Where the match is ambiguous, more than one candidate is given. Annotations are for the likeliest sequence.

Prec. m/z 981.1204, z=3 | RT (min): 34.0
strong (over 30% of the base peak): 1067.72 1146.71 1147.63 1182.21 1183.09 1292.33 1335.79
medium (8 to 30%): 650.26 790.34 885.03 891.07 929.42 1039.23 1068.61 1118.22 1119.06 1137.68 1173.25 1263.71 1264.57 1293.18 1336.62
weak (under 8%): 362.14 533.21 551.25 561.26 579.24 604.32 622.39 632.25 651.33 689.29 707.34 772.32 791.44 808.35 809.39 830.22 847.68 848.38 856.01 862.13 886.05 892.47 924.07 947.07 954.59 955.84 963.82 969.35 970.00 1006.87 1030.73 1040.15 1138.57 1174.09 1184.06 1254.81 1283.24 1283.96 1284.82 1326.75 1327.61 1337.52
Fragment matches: y17^2 = 1039.23 | y18^2 +G = 1067.72 | y19^2 +T = 1118.22 | y20^2 +G = 1146.71 | y21^2 +A = 1182.21 | y22^2 +Y = 1263.71 | y23^2 +G = 1292.33 | y24^2 +S = 1335.79 | y24^3 = 891.07 | b6 = 579.24 | b7 +A = 650.26 | b8 +G = 707.34 | b9 +T = 808.35 | y20-H2O^2 = 1137.68 | y21-H2O^2 = 1173.25 | y23-H2O^2 = 1283.24 | y24-H2O^2 = 1326.75 | b6-H2O = 561.26 | b7-H2O = 632.25 | b9-H2O = 790.34 | a6 = 551.25 | b7 isotope = 651.33 | b9 isotope = 809.39
Sequences that fit:
1. DGVSGYAGTGPWVLAEHEDNQYATFTR (99%)
Mods: none
Molecular formula: C130H185N35O44
Monoisotopic mass: 2940.3315 Da
Precursor error: +2.7 ppm
Share of listed intensity explained: 63%
Backbone bonds with an ion: 8 of 26
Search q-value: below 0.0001
Neutral mass: 2940.339 Da
Order taken from the database: D1-V3, P11-R27

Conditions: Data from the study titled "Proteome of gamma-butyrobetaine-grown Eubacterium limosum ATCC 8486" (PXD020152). The sample under study is from Eubacterium limosum. The enzyme used for digestion was trypsin. The mass spectrometer used for acquisition was Orbitrap Fusion. Fragment m/z values are accurate only to about 0.5.